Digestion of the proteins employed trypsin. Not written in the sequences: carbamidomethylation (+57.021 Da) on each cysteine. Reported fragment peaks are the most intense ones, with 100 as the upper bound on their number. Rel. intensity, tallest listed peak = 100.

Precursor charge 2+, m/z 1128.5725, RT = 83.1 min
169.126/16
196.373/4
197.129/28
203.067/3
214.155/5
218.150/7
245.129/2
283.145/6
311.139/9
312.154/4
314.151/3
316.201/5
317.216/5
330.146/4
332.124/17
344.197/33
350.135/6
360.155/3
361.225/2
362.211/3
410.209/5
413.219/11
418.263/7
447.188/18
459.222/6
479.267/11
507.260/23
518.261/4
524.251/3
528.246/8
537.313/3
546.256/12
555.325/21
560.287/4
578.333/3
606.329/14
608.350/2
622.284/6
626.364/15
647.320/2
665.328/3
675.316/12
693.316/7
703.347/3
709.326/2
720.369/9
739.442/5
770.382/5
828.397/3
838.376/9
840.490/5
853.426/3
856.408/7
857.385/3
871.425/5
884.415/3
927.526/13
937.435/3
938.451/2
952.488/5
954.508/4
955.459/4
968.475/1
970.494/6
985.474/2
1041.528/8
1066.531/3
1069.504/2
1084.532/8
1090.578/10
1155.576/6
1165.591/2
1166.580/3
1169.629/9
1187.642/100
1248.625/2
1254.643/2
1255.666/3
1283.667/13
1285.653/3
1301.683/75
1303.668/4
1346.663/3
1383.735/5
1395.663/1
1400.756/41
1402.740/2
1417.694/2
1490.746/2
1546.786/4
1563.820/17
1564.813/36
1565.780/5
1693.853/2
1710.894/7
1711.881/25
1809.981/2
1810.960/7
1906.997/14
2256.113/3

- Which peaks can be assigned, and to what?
  1187.642 = y11 | 1301.683 = y12 | 1400.756 = y13 | 344.197 = int. FPV | 197.129 = int. PV | 507.260 = int. PVFY | 555.325 = y5 | 447.188 = b4 | 1563.820 = y14 | 332.124 = b3-H2O | 626.364 = y6 | 1906.997 = y17 | 606.329 = int. PVFYV | 927.526 = y9 | 1283.667 = y12-H2O | 675.316 = b6-H2O | 546.256 = b5 | 1090.578 = y10 | 1169.629 = y11-H2O | 838.376 = b7-H2O | 720.369 = int. PVFYVN | 311.139 = int. FY | 528.246 = b5-H2O | 693.316 = b6 | 1710.894 = y15 | 418.263 = y4 | 218.150 = y2 | 350.135 = b3 | 283.145 = int. FY-CO | 739.442 = y7 | 840.490 = y8 | 410.209 = int. VFY | 1383.735 = y13-NH3 | 317.216 = y3 | 1546.786 = y14-NH3 | 955.459 = b8 | 518.261 = a5 | 537.313 = y5-H2O | 524.251 = int. FYVN | 665.328 = a6 | 203.067 = b2 | 937.435 = b8-H2O | 245.129 = int. FP | 1693.853 = y15-NH3 | 1069.504 = b9 | 608.350 = y6-H2O

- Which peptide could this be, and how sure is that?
  DSFPVFYVNPYSTLAHTVAK
Chance of being right: 99%
Competing matches: none

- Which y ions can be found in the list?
  y2, y3, y4, y5, y6, y7, y8, y9, y10, y11, y12, y13, y14, y15 and y17.